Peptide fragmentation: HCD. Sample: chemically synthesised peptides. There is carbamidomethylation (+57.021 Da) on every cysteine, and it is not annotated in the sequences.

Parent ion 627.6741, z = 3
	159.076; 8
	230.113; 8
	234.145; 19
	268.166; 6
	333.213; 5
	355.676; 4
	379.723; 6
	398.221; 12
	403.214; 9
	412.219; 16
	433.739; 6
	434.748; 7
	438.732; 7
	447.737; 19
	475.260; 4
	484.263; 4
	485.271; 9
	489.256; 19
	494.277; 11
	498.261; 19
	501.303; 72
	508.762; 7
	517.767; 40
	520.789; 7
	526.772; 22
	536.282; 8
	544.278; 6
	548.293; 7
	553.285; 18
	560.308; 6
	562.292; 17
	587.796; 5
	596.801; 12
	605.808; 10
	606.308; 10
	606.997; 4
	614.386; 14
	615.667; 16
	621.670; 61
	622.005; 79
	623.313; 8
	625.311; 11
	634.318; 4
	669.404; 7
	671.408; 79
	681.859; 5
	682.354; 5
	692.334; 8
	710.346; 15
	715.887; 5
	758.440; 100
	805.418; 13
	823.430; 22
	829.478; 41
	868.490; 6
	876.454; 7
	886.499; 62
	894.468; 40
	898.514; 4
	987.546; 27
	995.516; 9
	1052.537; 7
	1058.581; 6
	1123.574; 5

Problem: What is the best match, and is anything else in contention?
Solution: PSHTLSSLATGASGLPAVSK (99%)

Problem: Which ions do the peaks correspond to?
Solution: {"internal TG": 159.076, "internal ATG": 230.113, "y2": 234.145, "internal GLP": 268.166, "y3": 333.213, "b7++": 355.676, "y8++": 379.723, "b8-H2O++": 403.214, "b8++": 412.219, "y10-H2O++": 434.748, "b9-H2O++": 438.732, "b9++": 447.737, "y11-H2O++": 485.271, "b10-H2O++": 489.256, "y11++": 494.277, "b10++": 498.261, "y5": 501.303, "b11-H2O++": 517.767, "y12-H2O++": 520.789, "b11++": 526.772, "b5": 536.282, "b12-H2O++": 553.285, "b12++": 562.292, "b13-H2O++": 596.801, "b13++": 605.808, "b13++ 13C": 606.308, "y6": 614.386, "p-H2O+++": 621.670, "p-NH3+++": 622.005, "b6": 623.313, "b14-H2O++": 625.311, "b14++": 634.318, "y7": 671.408, "b15-H2O++": 681.859, "a7": 682.354, "b7-H2O": 692.334, "b7": 710.346, "y8": 758.440, "b8-H2O": 805.418, "b8": 823.430, "y9": 829.478, "y10-H2O": 868.490, "b9-H2O": 876.454, "y10": 886.499, "b9": 894.468, "y11": 987.546, "b10": 995.516, "b11": 1052.537, "y12": 1058.581, "b12": 1123.574}

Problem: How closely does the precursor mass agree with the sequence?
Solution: Against the calculated m/z of 627.6741, the error is +0.1 ppm.